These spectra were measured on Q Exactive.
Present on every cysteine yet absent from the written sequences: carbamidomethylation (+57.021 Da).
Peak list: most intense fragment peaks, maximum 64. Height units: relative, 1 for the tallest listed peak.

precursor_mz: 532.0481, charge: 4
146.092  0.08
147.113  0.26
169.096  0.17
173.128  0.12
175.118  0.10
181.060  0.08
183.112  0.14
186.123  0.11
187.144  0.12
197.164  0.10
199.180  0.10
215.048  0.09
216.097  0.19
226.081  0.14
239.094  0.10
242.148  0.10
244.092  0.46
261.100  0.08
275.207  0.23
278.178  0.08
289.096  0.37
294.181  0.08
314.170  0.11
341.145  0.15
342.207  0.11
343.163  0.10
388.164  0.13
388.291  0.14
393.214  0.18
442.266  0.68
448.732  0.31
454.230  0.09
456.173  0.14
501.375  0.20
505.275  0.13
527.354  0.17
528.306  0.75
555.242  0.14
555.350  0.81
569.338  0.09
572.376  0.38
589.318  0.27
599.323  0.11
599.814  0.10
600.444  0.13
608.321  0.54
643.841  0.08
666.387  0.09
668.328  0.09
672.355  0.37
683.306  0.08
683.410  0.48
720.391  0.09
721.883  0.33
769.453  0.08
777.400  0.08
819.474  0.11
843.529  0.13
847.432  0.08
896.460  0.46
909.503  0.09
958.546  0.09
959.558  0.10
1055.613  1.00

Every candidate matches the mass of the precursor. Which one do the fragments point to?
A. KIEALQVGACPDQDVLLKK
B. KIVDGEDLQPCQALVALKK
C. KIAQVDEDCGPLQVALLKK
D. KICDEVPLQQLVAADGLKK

Answer: A (KIEALQVGACPDQDVLLKK).

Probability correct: 0.99
Fragment assignments: 1055.613 -> y9, 555.350 -> b5, 528.306 -> y9 2+, 442.266 -> b4, 608.321 -> y10 2+, 683.410 -> b6, 244.092 -> internal-DQ, 289.096 -> internal-GAC, 672.355 -> y12 2+, 721.883 -> y13 2+, 147.113 -> y1, 275.207 -> y2, 501.375 -> y4, 216.097 -> internal-DQ-CO, 527.354 -> a5, 341.145 -> internal-PDQ, 555.242 -> internal-PDQDV, 456.173 -> internal-PDQD, 388.291 -> y3, 388.164 -> internal-VGAC, 843.529 -> y7, 600.444 -> y5, 314.170 -> internal-IEA, 342.207 -> b6 2+, 599.323 -> y10-H2O 2+, 599.814 -> y10-NH3 2+, 343.163 -> internal-QDV, 242.148 -> internal-LQ, 959.558 -> y8 iso1, 958.546 -> y8, 668.328 -> internal-PDQDVL, 777.400 -> y14-NH3 2+, 643.841 -> y11 2+, 278.178 -> b5 2+